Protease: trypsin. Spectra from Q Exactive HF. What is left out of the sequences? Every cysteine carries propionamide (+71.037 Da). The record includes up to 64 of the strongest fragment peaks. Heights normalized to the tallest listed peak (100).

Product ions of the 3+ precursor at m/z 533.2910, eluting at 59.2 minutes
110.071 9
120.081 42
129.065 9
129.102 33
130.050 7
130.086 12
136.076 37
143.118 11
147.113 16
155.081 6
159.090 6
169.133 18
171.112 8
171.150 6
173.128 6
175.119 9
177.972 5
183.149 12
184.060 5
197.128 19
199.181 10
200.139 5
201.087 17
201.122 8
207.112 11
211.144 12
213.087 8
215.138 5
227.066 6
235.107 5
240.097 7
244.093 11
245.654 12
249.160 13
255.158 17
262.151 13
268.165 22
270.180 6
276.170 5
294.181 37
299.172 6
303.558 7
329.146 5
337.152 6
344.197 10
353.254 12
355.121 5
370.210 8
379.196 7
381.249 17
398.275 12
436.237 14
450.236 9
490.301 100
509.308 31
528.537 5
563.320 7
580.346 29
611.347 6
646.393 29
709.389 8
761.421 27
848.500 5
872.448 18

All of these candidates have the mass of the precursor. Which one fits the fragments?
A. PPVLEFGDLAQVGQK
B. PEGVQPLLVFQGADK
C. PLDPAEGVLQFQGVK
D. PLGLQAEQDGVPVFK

D, PLGLQAEQDGVPVFK. Number of matched b and y ions: 2 for A, 1 for B, 2 for C and 13 for D.

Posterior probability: 99%
Peak identities: 120.081: F immonium, 129.102: y1-H2O, 130.086: y1-NH3, 143.118: internal LG-CO, 147.113: y1, 171.112: internal LG, 183.149: a2, 197.128: y3^2, 201.087: internal AE, 211.144: b2, 244.093: internal QD, 245.654: y4^2, 268.165: b3, 276.170: y2-H2O, 294.181: y2, 299.172: internal GLQ, 329.146: internal QAE, 344.197: internal PVF, 353.254: a4, 370.210: internal GLQA, 381.249: b4, 436.237: y8-H2O^2, 490.301: y4, 509.308: b5, 563.320: b6-NH3, 580.346: b6, 646.393: y6, 709.389: b7, 761.421: y7, 872.448: y8-NH3